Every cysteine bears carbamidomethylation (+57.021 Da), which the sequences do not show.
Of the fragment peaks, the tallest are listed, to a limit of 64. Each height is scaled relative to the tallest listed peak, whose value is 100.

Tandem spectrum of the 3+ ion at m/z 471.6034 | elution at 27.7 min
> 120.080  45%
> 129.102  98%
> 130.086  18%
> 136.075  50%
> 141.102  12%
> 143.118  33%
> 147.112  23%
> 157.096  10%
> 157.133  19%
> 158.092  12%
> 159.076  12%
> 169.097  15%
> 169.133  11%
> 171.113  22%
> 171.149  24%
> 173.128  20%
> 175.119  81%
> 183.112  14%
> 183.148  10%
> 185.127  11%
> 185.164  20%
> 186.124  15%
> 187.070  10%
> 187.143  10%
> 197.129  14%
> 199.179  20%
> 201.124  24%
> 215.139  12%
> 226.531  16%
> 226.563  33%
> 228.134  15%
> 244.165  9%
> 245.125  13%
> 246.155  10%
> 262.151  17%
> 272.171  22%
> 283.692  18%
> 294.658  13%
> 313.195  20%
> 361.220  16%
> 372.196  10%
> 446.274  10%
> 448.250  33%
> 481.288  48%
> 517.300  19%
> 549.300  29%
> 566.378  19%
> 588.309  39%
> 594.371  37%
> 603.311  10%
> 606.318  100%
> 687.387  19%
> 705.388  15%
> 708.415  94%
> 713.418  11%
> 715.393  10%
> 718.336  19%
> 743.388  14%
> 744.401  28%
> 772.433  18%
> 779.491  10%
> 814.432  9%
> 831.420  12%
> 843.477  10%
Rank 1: GVRPAINVGTSVSR
Estimated probability: 99%
Molecular formula: C59H105N21O19
Calculated mass: 1411.7896 Da
Matched intensity: 52%
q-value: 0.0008
Observed mass: 1411.788 Da
Peak assignments: 175.119 y1, 262.151 y2, 361.220 y3, 448.250 y4, 549.300 y5, 606.318 y6, 705.388 y7, 157.096 b2, 313.195 b3, 481.288 b5, 594.371 b6, 708.415 b7, 158.092 y1-NH3, 245.125 y2-NH3, 588.309 y6-H2O, 294.658 y6-H2O++, 129.102 a2, 566.378 a6, 141.102 PA-CO internal, 157.133 AI-CO internal, 159.076 GT internal, 169.097 PA internal, 185.127 AI internal, 228.134 IN internal

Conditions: Sample details: material: tomb wall material. Cleaved with trypsin. The mass spectrometer used for acquisition was Orbitrap Exploris 480.